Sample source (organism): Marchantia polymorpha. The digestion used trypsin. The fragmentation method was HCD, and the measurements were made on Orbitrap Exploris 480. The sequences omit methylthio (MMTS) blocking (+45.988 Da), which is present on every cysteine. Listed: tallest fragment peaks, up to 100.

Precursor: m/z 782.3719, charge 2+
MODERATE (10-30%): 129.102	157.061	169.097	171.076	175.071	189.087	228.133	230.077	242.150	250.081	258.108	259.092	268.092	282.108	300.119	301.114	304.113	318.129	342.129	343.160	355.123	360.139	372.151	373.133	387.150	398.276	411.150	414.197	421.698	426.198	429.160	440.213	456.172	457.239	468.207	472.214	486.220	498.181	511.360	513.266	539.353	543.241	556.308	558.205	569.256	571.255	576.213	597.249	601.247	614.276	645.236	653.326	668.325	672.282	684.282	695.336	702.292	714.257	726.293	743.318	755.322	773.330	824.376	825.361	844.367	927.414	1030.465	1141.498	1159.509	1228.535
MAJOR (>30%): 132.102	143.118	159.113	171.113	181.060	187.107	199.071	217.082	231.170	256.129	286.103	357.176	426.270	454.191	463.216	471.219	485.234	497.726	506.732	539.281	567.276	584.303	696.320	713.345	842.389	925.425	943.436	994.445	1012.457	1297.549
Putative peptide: VAADNIEETSESSVL
Match probability: 0.99
Modified residues: none; Share of listed intensity explained: 63%; Backbone bonds with an ion: 12 of 14; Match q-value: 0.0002; Protein: carbonic anhydrase (AXG93_1865s1160, A0A176WG83); Location: 132-146; Taxon: Marchantia polymorpha
Assignments:
- 132.102: y1
- 231.170: y2
- 171.113: b2
- 242.150: b3
- 357.176: b4
- 471.219: b5
- 584.303: b6
- 713.345: b7
- 842.389: b8
- 943.436: b9
- 1030.465: b10
- 1159.509: b11
- 454.191: b5-NH3
- 567.276: b6-NH3
- 695.336: b7-H2O
- 696.320: b7-NH3
- 824.376: b8-H2O
- 825.361: b8-NH3
- 925.425: b9-H2O
- 1012.457: b10-H2O
- 1141.498: b11-H2O
- 1228.535: b12-H2O
- 143.118: a2
- 556.308: a6
- 157.061: internal SS-H2O
- 159.113: internal SV-CO
- 169.097: internal SV-H2O
- 171.076: internal TS-H2O
- 175.071: internal SS
- 187.107: internal SV
- 189.087: internal TS
- 199.071: internal SE-H2O
- 217.082: internal SE
- 228.133: internal NI
- 230.077: internal DN
- 258.108: internal AAD
- 259.092: internal EE
- 286.103: internal SES-H2O
- 300.119: internal ETS-H2O
- 301.114: internal ADN
- 304.113: internal SES
- 318.129: internal ETS
- 342.129: internal EET-H2O
- 343.160: internal DNI
- 360.139: internal EET
- 372.151: internal AADN
- 414.197: internal ADNI
- 486.220: internal NIEE